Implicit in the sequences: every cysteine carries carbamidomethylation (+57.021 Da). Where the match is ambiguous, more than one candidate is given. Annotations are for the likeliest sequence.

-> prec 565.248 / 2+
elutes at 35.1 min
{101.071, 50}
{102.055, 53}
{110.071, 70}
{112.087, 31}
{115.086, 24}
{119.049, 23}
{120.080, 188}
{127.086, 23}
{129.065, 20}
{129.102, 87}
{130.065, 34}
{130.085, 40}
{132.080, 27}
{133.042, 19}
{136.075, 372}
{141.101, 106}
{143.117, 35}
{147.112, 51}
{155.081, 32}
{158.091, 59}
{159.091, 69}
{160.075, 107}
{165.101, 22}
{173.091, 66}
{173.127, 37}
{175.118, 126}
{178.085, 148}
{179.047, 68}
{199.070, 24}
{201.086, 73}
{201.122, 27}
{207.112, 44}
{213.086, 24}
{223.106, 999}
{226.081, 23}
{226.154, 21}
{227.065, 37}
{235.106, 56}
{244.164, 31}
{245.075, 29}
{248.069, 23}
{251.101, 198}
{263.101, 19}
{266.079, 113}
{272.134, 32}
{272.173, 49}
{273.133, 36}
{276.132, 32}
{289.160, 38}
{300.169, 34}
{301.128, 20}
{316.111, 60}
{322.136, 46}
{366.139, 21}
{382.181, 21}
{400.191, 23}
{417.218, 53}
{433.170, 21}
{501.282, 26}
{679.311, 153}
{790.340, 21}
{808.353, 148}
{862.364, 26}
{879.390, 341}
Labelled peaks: 175.118 -> y(1) +R; 289.160 -> y(2) +N; 417.218 -> y(3) +Q; 679.311 -> y(5) +DF; 808.353 -> y(6) +E; 879.390 -> y(7) +A; 251.101 -> b(2) +SY; 322.136 -> b(3) +A; 158.091 -> y(1)-NH3; 272.134 -> y(2)-NH3; 400.191 -> y(3)-NH3; 790.340 -> y(6)-H2O; 862.364 -> y(7)-NH3; 433.170 -> b(4)-H2O; 223.106 -> a(2); 173.091 -> internal-AE-CO; 201.086 -> internal-AE; 207.112 -> internal-YA-CO; 227.065 -> internal-ED-H2O; 235.106 -> internal-YA; 245.075 -> internal-ED; 263.101 -> internal-DF; 276.132 -> internal-FQ; 316.111 -> internal-AED; 101.071 -> imm(Q); 102.055 -> imm(E); 112.087 -> imm(R-NH3); 120.080 -> imm(F); 136.075 -> imm(Y)
Match: SYAEDFQNR
Confidence: 0.99
Mods: none; Elemental formula: C48H68N14O18; Matched intensity: 69%; Precursor neutral mass: 1128.481 Da

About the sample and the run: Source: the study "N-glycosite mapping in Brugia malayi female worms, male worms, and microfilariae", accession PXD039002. Origin (species): Brugia malayi. Recorded for this sample: material: microfilariae; time: microfilariae; treatment: PNGase F deglycosylation in 18O water; extract: total tryptic peptides (no enrichment). Cleavage enzyme: trypsin. Recorded with HCD fragmentation (instrument: Q Exactive).